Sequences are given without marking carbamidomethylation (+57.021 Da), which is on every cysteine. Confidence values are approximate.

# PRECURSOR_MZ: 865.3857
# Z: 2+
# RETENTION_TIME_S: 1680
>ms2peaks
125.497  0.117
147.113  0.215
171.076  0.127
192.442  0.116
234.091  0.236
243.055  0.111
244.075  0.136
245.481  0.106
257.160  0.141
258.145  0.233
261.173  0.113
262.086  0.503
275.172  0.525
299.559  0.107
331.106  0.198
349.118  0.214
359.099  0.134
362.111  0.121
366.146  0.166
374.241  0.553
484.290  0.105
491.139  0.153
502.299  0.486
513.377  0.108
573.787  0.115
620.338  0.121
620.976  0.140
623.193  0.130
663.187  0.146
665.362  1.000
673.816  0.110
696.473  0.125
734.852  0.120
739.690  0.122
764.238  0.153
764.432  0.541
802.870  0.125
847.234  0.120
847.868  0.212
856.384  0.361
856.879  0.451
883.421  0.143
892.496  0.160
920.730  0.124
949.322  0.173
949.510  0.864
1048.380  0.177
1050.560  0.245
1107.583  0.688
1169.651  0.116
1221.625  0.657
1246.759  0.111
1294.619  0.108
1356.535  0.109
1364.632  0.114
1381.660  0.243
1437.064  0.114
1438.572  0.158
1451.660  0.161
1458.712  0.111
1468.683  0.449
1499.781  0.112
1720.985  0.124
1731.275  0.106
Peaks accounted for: 147.113: y1; 234.091: a2; 244.075: b2-H2O; 257.160: y2-H2O; 258.145: y2-NH3; 262.086: b2; 275.172: y2; 331.106: b3-H2O; 349.118: b3; 362.111: int(SCN); 374.241: y3; 484.290: y4-H2O; 491.139: b4-H2O; 502.299: y4; 623.193: b5; 663.187: b6-NH3; 665.362: y5; 734.852: y13 2+; 764.238: b7-NH3; 764.432: y6; 856.384: parent-H2O 2+; 856.879: parent-NH3 2+; 892.496: y7; 949.322: b9-NH3; 949.510: y8; 1048.380: b10-NH3; 1050.560: y9; 1107.583: y10; 1221.625: y11; 1356.535: b12; 1364.632: y12-NH3; 1381.660: y12; 1438.572: b13-NH3; 1451.660: y13-NH3; 1468.683: y13
Peptide call: CTSCNGTGQVYQVQK (confidence 99%)
Mods: only the fixed ones
Molecular formula: C69H112N22O26S2
Intensity explained: 75%
Protein match: Chaperone protein DnaJ (dnaJ, A0A916KN21)
Protein's organism: Dehalococcoides mccartyi

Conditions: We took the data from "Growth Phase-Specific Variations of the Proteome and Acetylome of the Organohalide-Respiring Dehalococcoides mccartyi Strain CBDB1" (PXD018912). Species: Dehalococcoides mccartyi CBDB1. Urea lysis with freeze/thaw and sonication, DTT/IAA, trypsin digestion, C18 desalting; acetyl-lysine peptides enriched with PTMScan antibody beads; nanoLC C18 100 min gradient, Orbitrap Fusion or Q Exactive HF, HCD data-dependent acquisition. Protein digestion was performed with trypsin.